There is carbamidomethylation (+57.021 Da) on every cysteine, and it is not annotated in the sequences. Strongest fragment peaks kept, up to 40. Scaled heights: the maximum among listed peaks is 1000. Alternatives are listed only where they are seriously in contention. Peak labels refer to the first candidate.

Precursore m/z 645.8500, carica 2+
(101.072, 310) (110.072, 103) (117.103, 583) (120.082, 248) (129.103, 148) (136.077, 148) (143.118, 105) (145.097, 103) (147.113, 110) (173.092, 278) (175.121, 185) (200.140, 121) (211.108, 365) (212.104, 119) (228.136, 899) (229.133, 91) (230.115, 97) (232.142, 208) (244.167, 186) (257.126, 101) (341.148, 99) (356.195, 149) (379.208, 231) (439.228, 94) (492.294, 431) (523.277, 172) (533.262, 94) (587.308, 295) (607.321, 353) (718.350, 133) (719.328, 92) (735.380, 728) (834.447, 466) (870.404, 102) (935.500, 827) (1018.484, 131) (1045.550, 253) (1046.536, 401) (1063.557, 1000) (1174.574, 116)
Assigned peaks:
ion	m/z
imm. Q	101.07
imm. F	120.08
y1	175.12
a2	200.14
b2-NH3	211.11
int QT-H2O	212.10
b2	228.14
int QQ-CO	229.13
int QT	230.12
y2	232.14
int QQ	257.13
b3	356.20
y3	379.21
b4-H2O	439.23
y4	492.29
y9-H2O²⁺	523.28
y10-H2O²⁺	587.31
y5	607.32
y6-NH3	718.35
y6	735.38
y7	834.45
y8	935.50
y9-H2O	1045.55
y9-NH3	1046.54
y9	1063.56
First choice: VQQTVQDLFGR (firm, 99%)
Chemical formula: C56H91N17O18
Calculated monoisotopic mass: 1289.6728 Da
Matched intensity: 78%
Cleavages seen: 9 of 10
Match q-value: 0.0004
Organism: Homo sapiens
Observed mass: 1289.685 Da

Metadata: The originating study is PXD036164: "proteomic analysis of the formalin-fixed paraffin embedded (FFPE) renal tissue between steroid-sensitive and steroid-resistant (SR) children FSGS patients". Source organism: Homo sapiens. Conditions of this sample: material: kidney biopsy, formalin-fixed paraffin-embedded; clinical group: focal segmental glomerulosclerosis (children). Digestion was done with trypsin. These are HCD spectra acquired on Q Exactive HF.